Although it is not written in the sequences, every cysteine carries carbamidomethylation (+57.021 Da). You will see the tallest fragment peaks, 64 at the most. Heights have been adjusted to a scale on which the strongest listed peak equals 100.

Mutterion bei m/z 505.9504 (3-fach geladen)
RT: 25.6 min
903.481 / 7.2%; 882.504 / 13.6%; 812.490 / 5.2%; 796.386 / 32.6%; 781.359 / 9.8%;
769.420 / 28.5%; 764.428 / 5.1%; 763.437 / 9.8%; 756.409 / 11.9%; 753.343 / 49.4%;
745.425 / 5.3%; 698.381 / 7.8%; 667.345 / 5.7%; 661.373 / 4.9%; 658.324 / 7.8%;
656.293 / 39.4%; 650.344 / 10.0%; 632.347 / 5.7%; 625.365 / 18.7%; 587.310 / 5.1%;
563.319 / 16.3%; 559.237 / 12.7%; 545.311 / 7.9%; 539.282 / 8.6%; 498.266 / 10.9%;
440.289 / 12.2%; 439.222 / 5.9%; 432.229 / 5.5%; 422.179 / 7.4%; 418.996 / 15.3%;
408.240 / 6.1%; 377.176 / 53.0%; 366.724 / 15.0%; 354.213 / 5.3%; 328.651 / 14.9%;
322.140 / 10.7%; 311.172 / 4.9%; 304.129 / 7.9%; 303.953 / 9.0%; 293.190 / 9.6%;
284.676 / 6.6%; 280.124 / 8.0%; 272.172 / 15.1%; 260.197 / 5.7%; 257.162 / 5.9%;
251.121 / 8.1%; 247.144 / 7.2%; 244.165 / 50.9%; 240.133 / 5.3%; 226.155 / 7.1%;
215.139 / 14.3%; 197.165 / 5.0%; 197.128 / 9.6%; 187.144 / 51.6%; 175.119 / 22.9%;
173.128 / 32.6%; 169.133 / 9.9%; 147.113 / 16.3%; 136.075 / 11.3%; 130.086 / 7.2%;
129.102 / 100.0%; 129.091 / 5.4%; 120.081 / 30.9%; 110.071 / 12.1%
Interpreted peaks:
147.113	y1+
244.165	y2+
440.289	y4+
625.365	y6+
756.409	y7+
903.481	y8+
129.102	b2++
587.310	b10++
130.086	y1-NH3+
226.155	y2-H2O+
311.172	internal-NPV
120.081	F immonium
Potential peptides:
* KKQEVFMANPVPK | 99%
Chemical formula: C69H114N18O18S | Mass error: +1.0 ppm | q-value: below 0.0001 | Protein: Dehydrogenase/reductase SDR family member 7C (Dhrs7c, Q8CHS7) | Residues: 268-280 | Residues the ladder does not order: Q3-V5, A8-N9
Apparently also in the isolation window: SIKGYTLPPHCSR, charge 3, m/z 505.93; its peaks: y1+ 175.119, y3+ 422.179, y4+ 559.237, y5+ 656.293, y6+ 753.343, b7+ 763.437

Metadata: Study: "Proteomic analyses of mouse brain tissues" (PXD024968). Material from Mus musculus was analysed. Digest: trypsin. The instrument in this experiment was Q Exactive HF; ions were fragmented by HCD.